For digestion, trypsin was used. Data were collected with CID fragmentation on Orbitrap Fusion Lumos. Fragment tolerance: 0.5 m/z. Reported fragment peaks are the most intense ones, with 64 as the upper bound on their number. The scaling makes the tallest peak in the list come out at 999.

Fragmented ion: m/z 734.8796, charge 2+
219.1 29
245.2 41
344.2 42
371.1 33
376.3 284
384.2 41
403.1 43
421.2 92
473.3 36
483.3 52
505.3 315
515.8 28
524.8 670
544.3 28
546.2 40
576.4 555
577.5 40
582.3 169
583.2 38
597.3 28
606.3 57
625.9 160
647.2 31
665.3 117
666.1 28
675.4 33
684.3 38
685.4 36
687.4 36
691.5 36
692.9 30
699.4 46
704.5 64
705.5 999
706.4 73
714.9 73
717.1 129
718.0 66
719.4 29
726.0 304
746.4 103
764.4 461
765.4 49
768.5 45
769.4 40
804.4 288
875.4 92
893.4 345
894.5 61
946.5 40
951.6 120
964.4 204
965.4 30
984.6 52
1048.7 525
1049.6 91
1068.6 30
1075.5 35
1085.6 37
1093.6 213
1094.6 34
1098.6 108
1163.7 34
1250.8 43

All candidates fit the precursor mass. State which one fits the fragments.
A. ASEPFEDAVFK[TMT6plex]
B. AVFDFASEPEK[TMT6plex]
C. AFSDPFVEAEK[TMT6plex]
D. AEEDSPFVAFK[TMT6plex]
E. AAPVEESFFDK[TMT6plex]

C (AFSDPFVEAEK[TMT6plex]). In terms of matched b and y ions, the counts are 4 for A, 6 for B, 21 for C, 6 for D and 5 for E.

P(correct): 0.99
What each peak is:
b2	219.1
y1	376.3
b4-H2O	403.1
b4	421.2
y2	505.3
y7^2	524.8
y3	576.4
y3 iso1	577.5
y8^2	582.3
y9^2	625.9
b6-H2O	647.2
b6	665.3
y4-H2O	687.4
y10^2	699.4
y4	705.5
y4 iso1	706.4
parent-H2O^2	726.0
b7-H2O	746.4
b7	764.4
b7 iso1	765.4
y5	804.4
b8-H2O	875.4
b8	893.4
b8 iso1	894.5
b9-H2O	946.5
y6	951.6
b9	964.4
b9 iso1	965.4
y7	1048.7
y7 iso1	1049.6
b10-H2O	1075.5
b10	1093.6
b10 iso1	1094.6
y8	1163.7
y9	1250.8